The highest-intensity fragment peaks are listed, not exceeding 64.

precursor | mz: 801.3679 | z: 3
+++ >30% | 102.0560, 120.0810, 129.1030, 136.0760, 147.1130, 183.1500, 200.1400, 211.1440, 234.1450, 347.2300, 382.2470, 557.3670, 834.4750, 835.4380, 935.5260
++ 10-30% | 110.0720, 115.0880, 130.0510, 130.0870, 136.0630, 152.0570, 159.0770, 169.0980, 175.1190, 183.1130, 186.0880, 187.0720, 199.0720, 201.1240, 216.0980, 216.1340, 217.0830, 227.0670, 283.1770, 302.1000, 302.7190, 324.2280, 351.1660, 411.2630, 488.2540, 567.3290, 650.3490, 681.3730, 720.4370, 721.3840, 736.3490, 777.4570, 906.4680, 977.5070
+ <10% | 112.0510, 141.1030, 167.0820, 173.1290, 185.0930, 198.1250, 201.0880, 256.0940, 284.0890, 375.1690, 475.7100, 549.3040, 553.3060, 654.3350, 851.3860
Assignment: KAT[Phospho]VGQNNGSEDGETGGYPIISK (prob. 0.95); alternatively KATVGQNNGS[Phospho]EDGETGGYPIISK (prob. 0.05)
Localization is not certain.
PTMs: phosphorylation on T3
Chemical formula: C97H157N28O41P
Precursor error: +0.8 ppm
Matched intensity: 73%
Bond coverage: 10 of 22
Species: Neurospora crassa
Neutral mass: 2401.082 Da
Labelled peaks, assuming the first: 147.1130 = y1, 234.1450 = y2, 347.2300 = y3, 557.3670 = y5, 720.4370 = y6, 777.4570 = y7, 834.4750 = y8, 935.5260 = y9, 200.1400 = b2, 475.7100 = b9^2, 129.1030 = y1-18, 130.0870 = y1-17, 216.1340 = y2-18, 183.1130 = b2-17, 283.1770 = b3-98, 382.2470 = b4-98, 567.3290 = b6-98, 681.3730 = b7-98, 159.0770 = internal TG, 173.1290 = internal IS-28, 183.1500 = internal PI-28, 186.0880 = internal GQ, 187.0720 = internal GE, 199.0720 = internal SE-18, 201.1240 = internal IS, 211.1440 = internal PI, 216.0980 = internal TGG, 217.0830 = internal SE, 284.0890 = internal EDG-18, 302.1000 = internal EDG, 324.2280 = internal PII, 375.1690 = internal GGYP, 411.2630 = internal PIIS, 102.0560 = immonium E, 136.0760 = immonium Y

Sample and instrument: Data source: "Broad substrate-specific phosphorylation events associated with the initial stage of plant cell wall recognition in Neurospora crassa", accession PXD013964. The sample comes from Neurospora crassa. Recorded for this sample: strain: FGSC 2489; genotype: wild type; medium: Vogel's salts, pre-grown on 2% sucrose; treatment: glucomannodextrins; dose: 2 mM; time: 2 minute; extract: IMAC phosphopeptide enrichment. Digestion: trypsin. Measured on Q Exactive.